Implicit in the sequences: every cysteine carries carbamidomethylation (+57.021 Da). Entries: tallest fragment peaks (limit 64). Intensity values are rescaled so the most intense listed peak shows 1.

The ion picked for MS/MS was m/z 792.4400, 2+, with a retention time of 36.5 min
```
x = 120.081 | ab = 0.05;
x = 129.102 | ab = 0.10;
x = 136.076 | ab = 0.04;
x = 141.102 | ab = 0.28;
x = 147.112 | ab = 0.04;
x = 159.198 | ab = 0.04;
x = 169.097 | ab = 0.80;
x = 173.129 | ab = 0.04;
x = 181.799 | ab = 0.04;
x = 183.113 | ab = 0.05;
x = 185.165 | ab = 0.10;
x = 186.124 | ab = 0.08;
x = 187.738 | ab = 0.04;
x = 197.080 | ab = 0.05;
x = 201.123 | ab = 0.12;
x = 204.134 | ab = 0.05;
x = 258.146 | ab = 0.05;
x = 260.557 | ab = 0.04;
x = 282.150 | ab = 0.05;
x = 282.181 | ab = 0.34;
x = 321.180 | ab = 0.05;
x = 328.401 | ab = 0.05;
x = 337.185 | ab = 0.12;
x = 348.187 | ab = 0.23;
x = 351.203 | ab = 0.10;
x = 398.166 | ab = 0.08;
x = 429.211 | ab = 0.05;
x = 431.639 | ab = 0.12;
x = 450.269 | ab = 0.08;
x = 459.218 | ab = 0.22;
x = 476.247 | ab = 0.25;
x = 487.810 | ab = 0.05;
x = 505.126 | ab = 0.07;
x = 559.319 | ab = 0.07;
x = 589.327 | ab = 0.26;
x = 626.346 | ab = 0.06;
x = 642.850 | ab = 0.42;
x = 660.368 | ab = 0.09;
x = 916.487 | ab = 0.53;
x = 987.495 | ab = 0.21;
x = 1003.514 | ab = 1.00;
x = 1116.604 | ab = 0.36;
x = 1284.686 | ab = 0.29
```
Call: LSVPAISGGNVIQGSGK (0.99)
Theoretical neutral mass: 1582.8679 Da
Error: -1.5 ppm
Matched intensity: 78%
Bond coverage: 10 of 16
Observed mass: 1582.865 Da
Explained peaks: y1-H2O 129.10 | int PA-CO 141.10 | y1 147.11 | int PA 169.10 | a2 173.13 | b2-H2O 183.11 | y2-H2O 186.12 | b2 201.12 | y2 204.13 | int ISG 258.15 | b3-H2O 282.18 | y4 348.19 | b5-H2O 450.27 | y5-NH3 459.22 | y5 476.25 | y6 589.33 | y14 2+ 642.85 | y10 916.49 | y11 1003.51 | y12 1116.60 | y14 1284.69

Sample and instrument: Sample species: Homo sapiens. Acquired with HCD fragmentation.